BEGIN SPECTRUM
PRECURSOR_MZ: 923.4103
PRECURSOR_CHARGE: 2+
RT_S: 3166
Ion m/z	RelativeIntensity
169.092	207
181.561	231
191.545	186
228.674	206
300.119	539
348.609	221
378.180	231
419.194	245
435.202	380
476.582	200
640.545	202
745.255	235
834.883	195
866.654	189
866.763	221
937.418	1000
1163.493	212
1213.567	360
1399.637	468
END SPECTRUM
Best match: SPDFGEYIGTSWAGC[+57.0215]AK (prob. 90%)
Modifications: carbamidomethylation on C15 | Precursor mass error: +1.1 ppm | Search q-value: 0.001 | Observed mass: 1844.806 Da
Matched peaks: b3 300.119 | y3 378.180 | y4 435.202 | y9 937.418 | y11 1213.567 | y13 1399.637

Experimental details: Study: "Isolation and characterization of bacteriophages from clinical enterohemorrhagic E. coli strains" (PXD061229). Eight temperate bacteriophages isolated from clinical enterohemorrhagic E. coli isolates were characterized by genome sequencing, electron microscopy and receptor identification. Proteomics of CsCl-purified phage particles confirmed which predicted phage proteins are present in the virions. Each run is one purified phage. Enzymatic digestion was performed using trypsin. Instrument: Orbitrap Fusion Lumos; fragmentation: HCD.